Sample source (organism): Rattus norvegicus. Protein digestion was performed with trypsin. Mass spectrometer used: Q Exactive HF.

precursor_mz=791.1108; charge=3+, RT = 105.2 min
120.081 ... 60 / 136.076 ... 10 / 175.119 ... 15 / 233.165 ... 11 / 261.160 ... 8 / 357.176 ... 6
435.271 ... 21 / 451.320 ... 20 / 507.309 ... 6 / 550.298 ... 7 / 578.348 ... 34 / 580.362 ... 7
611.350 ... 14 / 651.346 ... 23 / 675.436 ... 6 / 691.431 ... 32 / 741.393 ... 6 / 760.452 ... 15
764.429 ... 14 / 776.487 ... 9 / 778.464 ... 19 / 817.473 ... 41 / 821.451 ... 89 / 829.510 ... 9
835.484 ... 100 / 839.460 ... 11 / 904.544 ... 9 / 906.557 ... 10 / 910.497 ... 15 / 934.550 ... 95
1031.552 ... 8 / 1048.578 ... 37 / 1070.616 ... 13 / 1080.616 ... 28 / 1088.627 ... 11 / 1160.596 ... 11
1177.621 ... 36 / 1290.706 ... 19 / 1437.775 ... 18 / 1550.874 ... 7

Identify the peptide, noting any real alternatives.
[TMTpro]-TTALSGVFLENLGITDFIR (very high)

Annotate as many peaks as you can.
* 175.119 = y(1)
* 435.271 = y(3)
* 550.298 = y(4)
* 651.346 = y(5)
* 764.429 = y(6)
* 821.451 = y(7)
* 1048.578 = y(9)
* 1177.621 = y(10)
* 1290.706 = y(11)
* 507.309 = b(2)
* 578.348 = b(3)
* 691.431 = b(4)
* 778.464 = b(5)
* 835.484 = b(6)
* 934.550 = b(7)
* 1550.874 = b(12)
* 1031.552 = y(9)-NH3
* 1160.596 = y(10)-NH3
* 760.452 = b(5)-H2O
* 817.473 = b(6)-H2O
* 906.557 = a(7)
* 233.165 = int FL-CO
* 261.160 = int FL
* 357.176 = int LEN
* 120.081 = imm(F)